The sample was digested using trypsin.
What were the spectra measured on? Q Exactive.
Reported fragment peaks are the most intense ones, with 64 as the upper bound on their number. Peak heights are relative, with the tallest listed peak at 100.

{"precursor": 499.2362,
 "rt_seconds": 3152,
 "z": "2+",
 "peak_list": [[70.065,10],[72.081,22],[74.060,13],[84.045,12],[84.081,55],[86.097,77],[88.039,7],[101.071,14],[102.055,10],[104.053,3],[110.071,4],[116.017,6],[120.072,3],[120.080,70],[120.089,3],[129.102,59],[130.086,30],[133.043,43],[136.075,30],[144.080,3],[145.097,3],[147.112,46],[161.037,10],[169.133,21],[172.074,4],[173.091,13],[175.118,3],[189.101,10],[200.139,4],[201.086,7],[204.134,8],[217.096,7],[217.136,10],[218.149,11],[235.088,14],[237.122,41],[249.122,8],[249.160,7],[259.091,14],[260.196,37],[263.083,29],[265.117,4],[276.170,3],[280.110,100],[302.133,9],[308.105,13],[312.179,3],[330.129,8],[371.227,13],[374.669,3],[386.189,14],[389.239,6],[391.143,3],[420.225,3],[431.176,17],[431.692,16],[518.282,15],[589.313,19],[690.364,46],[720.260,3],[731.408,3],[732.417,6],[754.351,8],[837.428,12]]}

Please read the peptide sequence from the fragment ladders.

The precursor, m/z 499.2362 with charge state 2+, has neutral mass 996.458 Da.

The y-ion series, read from the C-terminus, with a start of 19.018 (water plus a proton):
y1 147.112: +128.094 = K
y2 260.196: +113.084 = L/I
y3 389.239: +129.043 = E
y4 518.282: +129.043 = E
y5 589.313: +71.031 = A
y6 690.364: +101.051 = T
y7 837.428: +147.064 = F
End of the y ladder to MH+: 160.04 = C(+57.02)

The peptide in the match is C[Carbamidomethyl]FTAEELK, at 996.459 Da by calculation. The mass differences alone cannot distinguish L from I.

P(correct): 99%
Marked peaks:
280.110 → a2+
86.097 → imm L/I
120.080 → imm F
129.102 → y1-H2O+
84.081 → imm K-NH3
147.112 → y1+
690.364 → y6+
133.043 → a1+
260.196 → y2+
130.086 → y1-NH3+
589.313 → y5+
431.176 → internal-TAEE
518.282 → y4+
259.091 → internal-EE
173.091 → internal-TA
371.227 → y3-H2O+
74.060 → imm T
308.105 → b2+
837.428 → y7+
84.045 → imm E-H2O
102.055 → imm E
302.133 → internal-TAE
249.122 → internal-FT
330.129 → internal-AEE
201.086 → internal-AE
389.239 → y3+
391.143 → b3-H2O+
720.260 → b6-H2O+
145.097 → internal-TA-CO